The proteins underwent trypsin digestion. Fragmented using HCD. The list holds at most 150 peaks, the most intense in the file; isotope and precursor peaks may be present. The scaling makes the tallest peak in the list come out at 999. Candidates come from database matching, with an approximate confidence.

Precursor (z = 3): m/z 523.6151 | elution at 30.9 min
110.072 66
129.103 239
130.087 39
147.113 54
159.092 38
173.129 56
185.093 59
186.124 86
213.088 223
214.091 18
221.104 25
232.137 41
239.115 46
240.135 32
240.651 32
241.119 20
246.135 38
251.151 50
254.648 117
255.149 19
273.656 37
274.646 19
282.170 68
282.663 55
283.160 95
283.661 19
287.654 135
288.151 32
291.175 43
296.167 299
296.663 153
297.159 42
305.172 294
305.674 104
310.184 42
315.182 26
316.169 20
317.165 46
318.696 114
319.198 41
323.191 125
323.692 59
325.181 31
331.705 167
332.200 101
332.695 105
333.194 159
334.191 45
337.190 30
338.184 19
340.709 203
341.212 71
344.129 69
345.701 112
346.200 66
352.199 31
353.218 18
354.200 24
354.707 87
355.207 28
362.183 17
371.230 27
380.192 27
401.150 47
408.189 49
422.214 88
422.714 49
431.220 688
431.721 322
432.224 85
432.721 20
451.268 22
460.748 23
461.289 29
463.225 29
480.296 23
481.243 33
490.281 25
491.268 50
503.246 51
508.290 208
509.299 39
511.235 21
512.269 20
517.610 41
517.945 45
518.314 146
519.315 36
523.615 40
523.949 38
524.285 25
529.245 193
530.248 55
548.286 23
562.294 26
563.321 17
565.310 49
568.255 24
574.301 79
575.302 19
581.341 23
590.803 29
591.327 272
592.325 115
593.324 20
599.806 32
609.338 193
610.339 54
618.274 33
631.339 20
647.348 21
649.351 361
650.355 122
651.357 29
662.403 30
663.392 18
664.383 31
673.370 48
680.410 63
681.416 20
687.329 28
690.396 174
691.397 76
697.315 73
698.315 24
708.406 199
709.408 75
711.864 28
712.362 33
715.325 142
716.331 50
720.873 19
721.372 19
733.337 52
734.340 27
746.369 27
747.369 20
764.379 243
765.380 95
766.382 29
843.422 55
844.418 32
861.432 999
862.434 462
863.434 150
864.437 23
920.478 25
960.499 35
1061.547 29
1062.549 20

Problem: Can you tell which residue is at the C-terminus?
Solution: The residue is lysine (K).

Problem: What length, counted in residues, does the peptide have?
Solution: Number of residues: 13.

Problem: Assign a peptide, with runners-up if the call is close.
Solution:
1) KEIHTVPDMGKWK	near certain

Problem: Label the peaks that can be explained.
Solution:
ion	m/z
immonium H	110.072
y1-H2O	129.103
y1-NH3	130.087
y1	147.113
immonium W	159.092
int(PD-CO)	185.093
int(GK)	186.124
int(PD)	213.088
int(PD) M+1	214.091
int(HT-H2O)	221.104
int(HT)	239.115
b2-H2O	240.135
b2-NH3	241.119
b4-NH3++	246.135
int(IH)	251.151
b4++	254.648
b4++ M+1	255.149
b5-H2O++	296.167
b5-NH3++	296.663
b5++	305.172
b5++ M+1	305.674
y2-H2O	315.182
y2-NH3	316.169
int(MGK)	317.165
y5++	325.181
y2	333.194
int(IHT-H2O)	334.191
int(HTV)	338.184
int(PDM)	344.129
b6-H2O++	345.701
b6-H2O++ M+1	346.200
int(IHT)	352.199
b3-H2O	353.218
b3-NH3	354.200
b6++	354.707
b6++ M+1	355.207
int(EIH-H2O)	362.183
b3	371.230
int(EIH)	380.192
int(PDMG)	401.150
y7-H2O++	422.214
y7-H2O++ M+1	422.714
y7++	431.220
y7++ M+1	431.721
y7++ M+2	432.224
int(IHTV)	451.268
b8++	460.748
y3	461.289
a4	480.296
int(EIHT)	481.243
b4-H2O	490.281
b4-NH3	491.268
int(MGKW)	503.246
b4	508.290
precursor-H2O+++	517.610
precursor-H2O+++ M+1	517.945
y4	518.314
y4 M+1	519.315
precursor+++	523.615
precursor+++ M+1	523.949
precursor+++ M+2	524.285
int(PDMGK)	529.245
int(PDMGK) M+1	530.248
a5	581.341
y10-H2O++	590.803
b5-H2O	591.327
b5-H2O M+1	592.325
b5-H2O M+2	593.324
y10++	599.806
b5	609.338
b5 M+1	610.339
y11-H2O++	647.348
y5	649.351
y5 M+1	650.355
y5 M+2	651.357
a6	680.410
a6 M+1	681.416
b6-H2O	690.396
b6-H2O M+1	691.397
b6	708.406
b6 M+1	709.408
b12++	711.864
y12-NH3++	712.362
int(PDMGKW)	715.325
int(PDMGKW) M+1	716.331
y12++	720.873
y12++ M+1	721.372
y6-H2O	746.369
y6-H2O M+1	747.369
y6	764.379
y6 M+1	765.380
y6 M+2	766.382
y7-H2O	843.422
y7-H2O M+1	844.418
y7	861.432
y7 M+1	862.434
y7 M+2	863.434
y7 M+3	864.437
y8	960.499
y9	1061.547
y9 M+1	1062.549

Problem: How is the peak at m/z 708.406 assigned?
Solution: The signal at m/z 708.406 corresponds to b6, namely the first 6 residues (KEIHTV), charge 1+.